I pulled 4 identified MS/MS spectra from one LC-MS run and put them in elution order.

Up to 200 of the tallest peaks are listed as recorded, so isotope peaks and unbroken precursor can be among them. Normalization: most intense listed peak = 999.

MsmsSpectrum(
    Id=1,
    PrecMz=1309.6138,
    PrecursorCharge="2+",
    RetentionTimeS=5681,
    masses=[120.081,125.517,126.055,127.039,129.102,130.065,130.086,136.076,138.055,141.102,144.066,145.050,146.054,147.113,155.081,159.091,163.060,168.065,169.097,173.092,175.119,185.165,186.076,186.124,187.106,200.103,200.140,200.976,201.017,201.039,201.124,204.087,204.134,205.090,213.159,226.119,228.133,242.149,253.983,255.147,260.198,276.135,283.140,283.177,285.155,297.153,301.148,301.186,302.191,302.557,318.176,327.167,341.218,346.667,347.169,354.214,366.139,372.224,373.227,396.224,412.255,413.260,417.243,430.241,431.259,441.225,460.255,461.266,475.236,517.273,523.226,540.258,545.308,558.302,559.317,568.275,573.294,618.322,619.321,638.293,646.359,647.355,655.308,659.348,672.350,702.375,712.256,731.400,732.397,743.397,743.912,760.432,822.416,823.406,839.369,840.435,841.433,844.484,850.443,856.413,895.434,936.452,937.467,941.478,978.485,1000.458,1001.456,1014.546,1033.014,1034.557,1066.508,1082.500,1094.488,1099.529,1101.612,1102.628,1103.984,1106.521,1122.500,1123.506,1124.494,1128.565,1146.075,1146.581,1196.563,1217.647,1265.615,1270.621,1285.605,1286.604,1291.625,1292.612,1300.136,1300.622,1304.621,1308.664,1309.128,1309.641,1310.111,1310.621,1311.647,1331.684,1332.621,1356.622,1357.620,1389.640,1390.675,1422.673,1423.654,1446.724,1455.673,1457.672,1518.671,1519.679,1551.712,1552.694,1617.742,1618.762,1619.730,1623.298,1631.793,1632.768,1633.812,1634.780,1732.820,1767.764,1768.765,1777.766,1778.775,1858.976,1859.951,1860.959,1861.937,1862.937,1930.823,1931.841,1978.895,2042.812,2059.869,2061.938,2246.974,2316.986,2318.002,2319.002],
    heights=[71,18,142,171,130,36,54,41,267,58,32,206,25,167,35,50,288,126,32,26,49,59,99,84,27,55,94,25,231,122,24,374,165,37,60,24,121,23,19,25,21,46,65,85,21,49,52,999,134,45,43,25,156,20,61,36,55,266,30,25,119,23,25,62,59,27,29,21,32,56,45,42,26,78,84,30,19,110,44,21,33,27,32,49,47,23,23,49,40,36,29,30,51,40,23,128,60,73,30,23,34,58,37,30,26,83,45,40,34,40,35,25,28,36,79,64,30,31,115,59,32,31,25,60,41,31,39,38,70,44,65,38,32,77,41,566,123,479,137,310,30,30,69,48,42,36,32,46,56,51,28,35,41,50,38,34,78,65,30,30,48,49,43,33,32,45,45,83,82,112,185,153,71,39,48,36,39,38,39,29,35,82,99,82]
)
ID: LVQAFQYTDEHGEVC(+57.02)PANWAPGK selected as M+1
Confidence: very high
Runners-up: -
Calculated monoisotopic mass: 2616.2067 Da
Share of listed intensity explained: 37%
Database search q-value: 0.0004
Annotation: 147.113 (y1), 204.134 (y2), 301.186 (y3), 372.224 (y4), 558.302 (y5), 672.350 (y6), 743.397 (y7), 840.435 (y8), 1000.458 (y9), 1099.529 (y10), 1285.605 (y12), 1422.673 (y13), 1551.712 (y14), 1767.764 (y16), 1930.823 (y17), 213.159 (b2), 341.218 (b3), 412.255 (b4), 559.317 (b5), 850.443 (b7), 1066.508 (b9), 1332.621 (b11), 1389.640 (b12), 1518.671 (b13), 1617.742 (b14), 1777.766 (b15), 2316.986 (b20), 129.102 (y1-H2O), 130.086 (y1-NH3), 186.124 (y2-H2O), 187.106 (y2-NH3), 283.177 (y3-H2O), 354.214 (y4-H2O), 655.308 (y6-NH3), 823.406 (y8-NH3), 1082.500 (y10-NH3), 1094.488 (y19-H2O++), 185.165 (a2), 1304.621 (a11), 1300.622 (precursor-NH3++), 226.119 (int. APG), 283.140 (int. PAN), 347.169 (int. QAF), 540.258 (int. PANWA), 120.081 (immonium F), 136.076 (immonium Y), 159.091 (immonium W), 302.191 (y3 iso1), 373.227 (y4 iso1), 413.260 (b4 iso1), 841.433 (y8 iso1), 1001.456 (y9 iso1), 1286.604 (y12 iso1), 1519.679 (b13 iso1), 1768.765 (y16 iso1), 1778.775 (b15 iso1), 1931.841 (y17 iso1), 2318.002 (b20 iso1), 2319.002 (b20 iso2)

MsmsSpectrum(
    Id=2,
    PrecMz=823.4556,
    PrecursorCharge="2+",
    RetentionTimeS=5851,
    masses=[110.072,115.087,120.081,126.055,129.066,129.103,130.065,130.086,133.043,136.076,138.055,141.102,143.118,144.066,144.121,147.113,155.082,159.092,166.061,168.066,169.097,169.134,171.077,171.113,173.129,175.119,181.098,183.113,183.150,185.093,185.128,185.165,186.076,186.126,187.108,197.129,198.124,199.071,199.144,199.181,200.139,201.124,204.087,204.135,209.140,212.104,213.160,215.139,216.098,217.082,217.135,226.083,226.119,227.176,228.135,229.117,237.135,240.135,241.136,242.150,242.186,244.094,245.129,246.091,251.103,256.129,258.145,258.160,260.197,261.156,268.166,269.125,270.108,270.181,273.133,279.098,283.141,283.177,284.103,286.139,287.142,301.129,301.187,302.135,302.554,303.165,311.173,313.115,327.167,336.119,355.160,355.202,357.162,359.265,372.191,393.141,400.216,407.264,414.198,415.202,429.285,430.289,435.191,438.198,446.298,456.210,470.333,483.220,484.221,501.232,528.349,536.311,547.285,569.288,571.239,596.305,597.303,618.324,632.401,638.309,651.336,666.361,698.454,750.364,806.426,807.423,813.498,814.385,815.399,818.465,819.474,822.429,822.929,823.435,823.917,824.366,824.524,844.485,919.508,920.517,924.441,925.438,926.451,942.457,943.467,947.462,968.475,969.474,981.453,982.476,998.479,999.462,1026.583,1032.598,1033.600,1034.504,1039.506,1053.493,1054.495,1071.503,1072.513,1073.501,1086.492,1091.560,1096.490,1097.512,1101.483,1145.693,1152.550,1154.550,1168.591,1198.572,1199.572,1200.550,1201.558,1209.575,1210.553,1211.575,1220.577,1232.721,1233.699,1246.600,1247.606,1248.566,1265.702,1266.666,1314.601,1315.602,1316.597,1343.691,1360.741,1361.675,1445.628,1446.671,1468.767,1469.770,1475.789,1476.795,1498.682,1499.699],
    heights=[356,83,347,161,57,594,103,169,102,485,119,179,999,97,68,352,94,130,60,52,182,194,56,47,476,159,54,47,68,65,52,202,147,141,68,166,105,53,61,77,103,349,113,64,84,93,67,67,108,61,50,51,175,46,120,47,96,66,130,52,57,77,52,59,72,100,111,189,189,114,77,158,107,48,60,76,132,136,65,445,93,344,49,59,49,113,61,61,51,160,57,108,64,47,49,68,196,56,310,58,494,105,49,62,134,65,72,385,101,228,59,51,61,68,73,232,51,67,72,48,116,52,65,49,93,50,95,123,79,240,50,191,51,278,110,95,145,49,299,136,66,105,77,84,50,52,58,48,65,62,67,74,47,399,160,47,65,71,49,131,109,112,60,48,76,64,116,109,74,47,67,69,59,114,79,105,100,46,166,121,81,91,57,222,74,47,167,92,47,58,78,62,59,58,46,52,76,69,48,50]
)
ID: (+57.02)-IDQSILTGESVSVIK
Confidence: high
Runners-up: -
Calculated monoisotopic mass: 1644.8934 Da
Share of listed intensity explained: 28%
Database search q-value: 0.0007
Annotation: 147.113 (y1), 260.197 (y2), 359.265 (y3), 446.298 (y4), 632.401 (y6), 818.465 (y8), 919.508 (y9), 1032.598 (y10), 1145.693 (y11), 1232.721 (y12), 1475.789 (y14), 171.113 (b1), 286.139 (b2), 414.198 (b3), 501.232 (b4), 129.103 (y1-H2O), 130.086 (y1-NH3), 242.186 (y2-H2O), 528.349 (y5-NH3), 483.220 (b4-H2O), 596.305 (b5-H2O), 143.118 (a1), 258.145 (a2), 144.121 (a1 iso1), 287.142 (b2 iso1), 415.202 (b3 iso1), 484.221 (b4-H2O iso1), 819.474 (y8 iso1), 920.517 (y9 iso1), 1033.600 (y10 iso1), 1476.795 (y14 iso1)

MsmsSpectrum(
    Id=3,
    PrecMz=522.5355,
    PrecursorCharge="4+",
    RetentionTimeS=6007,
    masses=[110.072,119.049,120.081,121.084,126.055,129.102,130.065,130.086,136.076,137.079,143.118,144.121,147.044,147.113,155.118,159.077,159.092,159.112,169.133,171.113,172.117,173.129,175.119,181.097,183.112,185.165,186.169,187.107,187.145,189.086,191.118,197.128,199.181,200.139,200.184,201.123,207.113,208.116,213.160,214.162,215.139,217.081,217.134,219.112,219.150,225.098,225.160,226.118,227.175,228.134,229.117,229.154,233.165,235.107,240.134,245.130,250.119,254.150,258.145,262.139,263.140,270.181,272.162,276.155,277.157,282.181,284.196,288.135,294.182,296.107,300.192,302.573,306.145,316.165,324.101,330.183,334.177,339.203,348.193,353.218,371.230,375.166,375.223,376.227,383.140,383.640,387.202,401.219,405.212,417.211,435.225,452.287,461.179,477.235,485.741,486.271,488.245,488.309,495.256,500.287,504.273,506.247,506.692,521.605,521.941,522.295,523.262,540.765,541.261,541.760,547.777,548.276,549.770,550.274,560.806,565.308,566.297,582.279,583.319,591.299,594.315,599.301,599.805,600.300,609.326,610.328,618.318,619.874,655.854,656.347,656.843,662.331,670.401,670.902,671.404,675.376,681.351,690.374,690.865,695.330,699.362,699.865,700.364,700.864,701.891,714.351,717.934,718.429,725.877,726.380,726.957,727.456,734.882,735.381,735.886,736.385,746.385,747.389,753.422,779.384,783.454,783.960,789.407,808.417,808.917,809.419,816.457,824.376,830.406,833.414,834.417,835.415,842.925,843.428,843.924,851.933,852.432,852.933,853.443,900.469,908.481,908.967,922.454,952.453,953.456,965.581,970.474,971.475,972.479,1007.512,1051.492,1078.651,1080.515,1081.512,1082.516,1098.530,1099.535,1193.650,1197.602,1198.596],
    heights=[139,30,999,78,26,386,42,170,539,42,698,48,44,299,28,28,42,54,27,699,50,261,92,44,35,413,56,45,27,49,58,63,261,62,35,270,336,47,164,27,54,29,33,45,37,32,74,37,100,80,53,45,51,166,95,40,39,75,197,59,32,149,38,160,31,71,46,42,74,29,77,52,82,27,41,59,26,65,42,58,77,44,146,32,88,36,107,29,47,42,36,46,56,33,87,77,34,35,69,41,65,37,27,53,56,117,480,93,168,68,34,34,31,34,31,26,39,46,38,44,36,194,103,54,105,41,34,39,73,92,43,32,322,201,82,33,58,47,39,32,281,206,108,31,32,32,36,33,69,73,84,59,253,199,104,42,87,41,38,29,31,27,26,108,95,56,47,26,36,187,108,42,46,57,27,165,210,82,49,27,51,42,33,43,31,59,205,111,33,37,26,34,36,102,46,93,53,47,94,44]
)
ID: VAVLSFASLVQHSHSFVEK selected as M+2
Confidence: very high
Runners-up: -
Calculated monoisotopic mass: 2084.1055 Da
Share of listed intensity explained: 65%
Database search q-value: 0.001
Annotation: 147.113 (y1), 276.155 (y2), 375.223 (y3), 609.326 (y5), 746.385 (y6), 833.414 (y7), 417.211 (y7++), 970.474 (y8), 485.741 (y8++), 1098.530 (y9), 549.770 (y9++), 1197.602 (y10), 599.301 (y10++), 655.854 (y11++), 699.362 (y12++), 734.882 (y13++), 808.417 (y14++), 851.933 (y15++), 908.481 (y16++), 171.113 (b2), 270.181 (b3), 129.102 (y1-H2O), 130.086 (y1-NH3), 258.145 (y2-H2O), 952.453 (y8-H2O), 1080.515 (y9-H2O), 1081.512 (y9-NH3), 540.765 (y9-H2O++), 541.261 (y9-NH3++), 725.877 (y13-H2O++), 842.925 (y15-H2O++), 843.428 (y15-NH3++), 452.287 (b5-H2O), 143.118 (a2), 159.077 (int. AS), 173.129 (int. LS-CO), 183.112 (int. LS-H2O), 185.165 (int. VL-CO), 191.118 (int. FA-CO), 200.139 (int. VQ-CO), 201.123 (int. LS), 207.113 (int. SF-CO), 213.160 (int. VL), 219.112 (int. FA), 225.098 (int. HS), 228.134 (int. VQ), 229.117 (int. VE), 235.107 (int. SF), 254.150 (int. ASL-H2O), 272.162 (int. ASL), 282.181 (int. VLS-H2O), 284.196 (int. AVL), 288.135 (int. SFA-H2O), 300.192 (int. VLS), 306.145 (int. SFA), 316.165 (int. SFV-H2O), 330.183 (int. LSF-H2O), 334.177 (int. SFV), 348.193 (int. LSF), 371.230 (int. AVLS), 110.072 (immonium H), 120.081 (immonium F), 121.084 (immonium F iso1), 144.121 (a2 iso1), 172.117 (b2 iso1), 186.169 (int. VL-CO iso1), 208.116 (int. SF-CO iso1), 214.162 (int. VL iso1), 277.157 (y2 iso1), 376.227 (y3 iso1), 541.760 (y9-NH3++ iso1), 550.274 (y9++ iso1), 599.805 (y10++ iso1), 610.328 (y5 iso1), 699.865 (y12++ iso1), 700.364 (y12++ iso2), 700.864 (y12++ iso3), 726.380 (y13-H2O++ iso1), 735.381 (y13++ iso1), 735.886 (y13++ iso2), 736.385 (y13++ iso3), 747.389 (y6 iso1), 808.917 (y14++ iso1), 809.419 (y14++ iso2), 834.417 (y7 iso1), 835.415 (y7 iso2), 843.924 (y15-NH3++ iso1), 852.432 (y15++ iso1), 852.933 (y15++ iso2), 953.456 (y8-H2O iso1), 971.475 (y8 iso1), 972.479 (y8 iso2), 1082.516 (y9-NH3 iso1), 1099.535 (y9 iso1), 1198.596 (y10 iso1)

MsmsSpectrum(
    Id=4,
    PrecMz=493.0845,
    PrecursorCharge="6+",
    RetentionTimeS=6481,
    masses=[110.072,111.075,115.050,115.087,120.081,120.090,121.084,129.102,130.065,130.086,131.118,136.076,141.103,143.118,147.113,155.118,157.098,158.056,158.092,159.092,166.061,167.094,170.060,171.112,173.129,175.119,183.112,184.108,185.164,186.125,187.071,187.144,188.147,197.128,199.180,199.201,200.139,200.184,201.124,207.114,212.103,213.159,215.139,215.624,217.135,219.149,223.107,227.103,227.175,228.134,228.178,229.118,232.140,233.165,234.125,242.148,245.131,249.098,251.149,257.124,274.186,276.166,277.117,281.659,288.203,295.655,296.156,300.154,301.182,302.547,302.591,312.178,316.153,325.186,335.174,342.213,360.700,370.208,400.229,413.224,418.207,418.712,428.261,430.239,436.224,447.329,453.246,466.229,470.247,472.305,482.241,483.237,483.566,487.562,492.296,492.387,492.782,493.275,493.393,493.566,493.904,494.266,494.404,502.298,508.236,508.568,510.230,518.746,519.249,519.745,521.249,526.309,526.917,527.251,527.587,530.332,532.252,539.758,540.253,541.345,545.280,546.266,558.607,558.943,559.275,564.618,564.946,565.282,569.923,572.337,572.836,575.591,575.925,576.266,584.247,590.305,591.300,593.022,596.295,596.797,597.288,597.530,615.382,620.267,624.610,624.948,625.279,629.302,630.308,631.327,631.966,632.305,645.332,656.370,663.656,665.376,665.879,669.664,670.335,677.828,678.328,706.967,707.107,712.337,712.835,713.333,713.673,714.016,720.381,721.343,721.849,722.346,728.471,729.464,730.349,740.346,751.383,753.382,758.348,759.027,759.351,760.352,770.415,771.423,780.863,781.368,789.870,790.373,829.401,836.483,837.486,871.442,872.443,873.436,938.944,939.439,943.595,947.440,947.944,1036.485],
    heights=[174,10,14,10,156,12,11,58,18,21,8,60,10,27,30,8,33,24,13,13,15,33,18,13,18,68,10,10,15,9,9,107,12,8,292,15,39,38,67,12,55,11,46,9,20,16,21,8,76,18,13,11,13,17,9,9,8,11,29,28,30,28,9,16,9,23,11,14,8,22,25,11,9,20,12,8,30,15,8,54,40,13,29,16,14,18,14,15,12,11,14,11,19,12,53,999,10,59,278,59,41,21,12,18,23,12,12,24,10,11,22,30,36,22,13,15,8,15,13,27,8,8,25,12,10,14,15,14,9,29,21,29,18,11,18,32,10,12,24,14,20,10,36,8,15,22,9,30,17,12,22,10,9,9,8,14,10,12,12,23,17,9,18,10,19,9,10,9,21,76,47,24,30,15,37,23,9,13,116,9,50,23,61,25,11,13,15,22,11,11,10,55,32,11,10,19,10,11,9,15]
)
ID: LIPNIQHMLSDIHSYLNEDH(+57.02)IHTR
Confidence: high
Runners-up: -
Calculated monoisotopic mass: 2952.4665 Da
Share of listed intensity explained: 26%
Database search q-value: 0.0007
Annotation: 175.119 (y1), 276.166 (y2), 413.224 (y3), 207.114 (y3++), 526.309 (y4), 720.381 (y5), 360.700 (y5++), 418.207 (y6++), 539.758 (y8++), 596.295 (y9++), 677.828 (y10++), 721.343 (y11++), 789.870 (y12++), 526.917 (y12+++), 564.618 (y13+++), 947.440 (y15++), 631.966 (y15+++), 669.664 (y16+++), 759.027 (y18+++), 227.175 (b2), 158.092 (y1-NH3), 712.337 (y11-H2O++), 712.835 (y11-NH3++), 780.863 (y12-H2O++), 781.368 (y12-NH3++), 400.229 (b7-NH3++), 873.436 (b15-NH3++), 199.180 (a2), 325.186 (int. IPN), 453.246 (int. PNIQ), 590.305 (int. PNIQH), 110.072 (immonium H), 136.076 (immonium Y), 111.075 (immonium H iso1), 200.184 (a2 iso1), 228.178 (b2 iso1), 418.712 (y6++ iso1), 527.251 (y12+++ iso1), 527.587 (y12+++ iso2), 596.797 (y9++ iso1), 632.305 (y15+++ iso1), 678.328 (y10++ iso1), 713.333 (y11-NH3++ iso1), 721.849 (y11++ iso1), 722.346 (y11++ iso2), 790.373 (y12++ iso1), 947.944 (y15++ iso1)

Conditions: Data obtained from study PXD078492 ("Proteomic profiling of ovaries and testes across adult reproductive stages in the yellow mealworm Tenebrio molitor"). The sample was sourced from Tenebrio molitor. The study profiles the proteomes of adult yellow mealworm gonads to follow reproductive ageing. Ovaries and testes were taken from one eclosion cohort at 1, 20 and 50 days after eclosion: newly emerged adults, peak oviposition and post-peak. Experimental condition: material: ovary; time: 1 days post-eclosion. Protein cleavage by trypsin. Spectra were recorded on Q Exactive HF using HCD fragmentation.